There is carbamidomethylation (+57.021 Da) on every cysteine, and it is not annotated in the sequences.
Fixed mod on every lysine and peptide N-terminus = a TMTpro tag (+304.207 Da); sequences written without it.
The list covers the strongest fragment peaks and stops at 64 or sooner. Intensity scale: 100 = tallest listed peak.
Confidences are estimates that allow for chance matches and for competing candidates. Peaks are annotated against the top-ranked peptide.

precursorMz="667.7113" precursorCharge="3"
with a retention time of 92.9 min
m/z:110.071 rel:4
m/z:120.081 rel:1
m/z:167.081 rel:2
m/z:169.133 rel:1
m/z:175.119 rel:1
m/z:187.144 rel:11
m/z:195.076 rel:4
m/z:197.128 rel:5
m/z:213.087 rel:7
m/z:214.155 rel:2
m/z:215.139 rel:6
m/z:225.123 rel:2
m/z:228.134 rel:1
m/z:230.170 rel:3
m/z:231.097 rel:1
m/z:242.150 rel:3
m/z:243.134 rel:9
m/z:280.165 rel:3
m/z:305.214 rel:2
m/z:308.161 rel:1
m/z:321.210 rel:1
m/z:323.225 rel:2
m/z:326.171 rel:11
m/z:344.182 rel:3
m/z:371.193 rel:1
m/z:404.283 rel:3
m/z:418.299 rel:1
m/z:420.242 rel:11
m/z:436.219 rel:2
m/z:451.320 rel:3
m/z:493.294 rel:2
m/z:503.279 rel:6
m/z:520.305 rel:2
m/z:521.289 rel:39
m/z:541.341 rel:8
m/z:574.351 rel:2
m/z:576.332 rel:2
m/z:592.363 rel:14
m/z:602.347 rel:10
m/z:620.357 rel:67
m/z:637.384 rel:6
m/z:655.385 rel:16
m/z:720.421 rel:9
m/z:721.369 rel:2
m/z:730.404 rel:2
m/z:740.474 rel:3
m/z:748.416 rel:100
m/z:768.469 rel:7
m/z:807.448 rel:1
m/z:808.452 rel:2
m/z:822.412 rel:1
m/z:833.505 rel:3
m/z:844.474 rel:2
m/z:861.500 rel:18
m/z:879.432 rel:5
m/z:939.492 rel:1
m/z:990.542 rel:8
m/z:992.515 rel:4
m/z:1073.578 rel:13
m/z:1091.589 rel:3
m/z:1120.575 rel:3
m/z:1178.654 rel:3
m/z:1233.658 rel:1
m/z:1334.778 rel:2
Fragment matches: y(1) +R 175.119; y(7) 822.412; y(8) +G 879.432; y(9) +L 992.515; y(10) +Q 1120.575; y(11) +L 1233.658; b(1) +V 404.283; b(2) +H 541.341; b(3) +N 655.385; b(4) +L 768.469; a(4) 740.474; Imm-H 110.071; Imm-F 120.081; intact tag 305.214
Rank 1: VHNLLQLGFTAQEAR
Posterior probability: 90%
Next best: -
Modifications: only the fixed ones | Formula: C83[13C]7H146N24[15N]2O25 | Calculated mass: 2000.1128 Da | Mass error: -0.4 ppm | Backbone bonds with an ion: 9 of 14 | Taxon: Mus musculus | Observed mass: 2000.112 Da | Residues whose order the peaks leave open: F9-A14

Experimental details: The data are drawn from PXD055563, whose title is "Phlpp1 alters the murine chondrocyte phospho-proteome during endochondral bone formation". Sample from Mus musculus. Recorded for this sample: material: chondrocytes; extract: total protein (unenriched); fraction: 07. The digesting enzyme was trypsin. Mass spectrometer: Orbitrap Fusion Lumos.